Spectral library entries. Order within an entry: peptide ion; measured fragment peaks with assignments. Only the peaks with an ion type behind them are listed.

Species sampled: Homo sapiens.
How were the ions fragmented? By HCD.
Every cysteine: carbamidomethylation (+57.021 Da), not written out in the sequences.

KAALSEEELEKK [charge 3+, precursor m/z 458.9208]
182.130 6 [b2-H2O]; 183.113 12 [b2-NH3]; 200.139 6 [b2];
201.123 8 [int(LS)]; 240.134 37 [int(EK-H2O)]; 241.082 24 [int(EE-H2O)];
254.150 26 [b3-NH3]; 256.167 6 [int(AAL)]; 257.198 9 [y2-H2O];
258.145 9 [int(EK)]; 259.092 12 [int(EE)]; 271.176 7 [b3];
275.207 87 [y2]; 314.687 41 [y5-H2O(2+)]; 346.125 6 [int(SEE)];
356.263 6 [a4]; 367.233 12 [b4-NH3]; 379.208 41 [y6-H2O(2+)];
384.261 57 [b4]; 386.239 34 [y3-H2O]; 404.249 44 [y3];
443.731 22 [y7-H2O(2+)]; 453.240 94 [precursor-NH3(3+)]; 454.271 11 [b5-NH3];
471.292 32 [b5]; 487.251 7 [y8-H2O(2+)]; 496.251 27 [y8(2+)];
499.328 9 [y4-H2O]; 517.335 100 [y4]; 552.793 40 [y9(2+)];
582.320 11 [b6-H2O]; 583.307 11 [b6-NH3]; 588.314 37 [y10(2+)];
600.333 55 [b6]; 623.828 54 [y11(2+)]; 628.368 40 [y5-H2O];
646.375 88 [y5]; 712.358 12 [b7-NH3]; 729.379 34 [b7];
757.405 30 [y6-H2O]; 775.417 74 [y6]; 858.422 35 [b8];
886.449 10 [y7-H2O]; 904.457 38 [y7]; 991.487 81 [y8];
1104.582 23 [y9]
ID confidence: confident

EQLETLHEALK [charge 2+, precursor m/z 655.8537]
110.072 25 [imm(H)]; 129.103 50 [y1-H2O]; 130.087 39 [y1-NH3];
147.113 50 [y1]; 240.099 100 [b2-H2O]; 241.082 23 [b2-NH3];
243.133 24 [int(LE)]; 258.109 46 [b2]; 260.197 18 [y2];
267.109 17 [int(HE)]; 320.137 15 [int(HEA-H2O)]; 331.234 31 [y3];
338.146 14 [int(HEA)]; 353.182 42 [b3-H2O]; 442.269 13 [y4-H2O];
451.230 22 [int(LHEA)]; 460.278 32 [y4]; 481.242 20 [int(ETLH)];
527.299 12 [y9(2+)]; 597.338 58 [y5]; 646.849 22 [precursor-H2O(2+)];
710.421 40 [y6]; 811.469 77 [y7]; 833.419 14 [b7-H2O];
922.503 21 [y8-H2O]; 940.513 61 [y8]; 962.459 17 [b8-H2O];
1033.497 26 [b9-H2O]; 1053.597 68 [y9]
ID confidence: confident

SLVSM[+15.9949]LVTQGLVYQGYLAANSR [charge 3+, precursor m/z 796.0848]
101.071 8 [imm(Q)]; 136.076 100 [imm(Y)]; 171.113 4 [int(GL)];
173.128 30 [a2]; 175.120 7 [y1]; 186.087 5 [int(QG)];
201.123 44 [b2]; 230.114 7 [int(TQ)]; 235.076 15 [int(SM[+15.9949])];
287.135 8 [int(TQG)]; 292.129 16 [int(YQ)]; 299.173 5 [int(QGL)];
334.178 5 [int(GYL)]; 348.158 8 [int(SM[+15.9949]L)]; 349.153 7 [int(YQG)];
447.232 33 [y4]; 516.247 7 [b5-H2O]; 518.268 31 [y5];
629.339 7 [b6-H2O]; 631.355 33 [y6]; 647.340 6 [b6];
794.426 12 [y7]; 851.437 73 [y8]; 962.467 6 [y9-NH3];
979.492 24 [y9]; 1032.543 9 [b10]; 1142.556 31 [y10];
1241.634 5 [y11]
ID confidence: confident

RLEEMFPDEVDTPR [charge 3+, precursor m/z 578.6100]
120.081 40 [imm(F)]; 185.092 3 [int(PD-CO)]; 213.088 15 [int(PD)];
272.173 6 [y2]; 342.130 16 [int(PDE)]; 373.220 15 [y3];
403.698 2 [b6(2+)]; 441.198 3 [int(PDEV)]; 455.718 9 [y8-H2O(2+)];
464.723 100 [y8(2+)]; 488.247 34 [y4]; 528.279 15 [b4];
538.259 8 [y9(2+)]; 556.227 4 [int(PDEVD)]; 587.315 19 [y5];
631.328 2 [a5]; 659.319 64 [b5]; 716.360 19 [y6];
778.393 14 [a6]; 806.388 100 [b6]; 813.377 1 [y7-H2O];
831.385 23 [y7]; 910.421 4 [y8-H2O]; 928.439 49 [y8];
1018.469 8 [b8]; 1147.511 10 [b9]
ID confidence: confident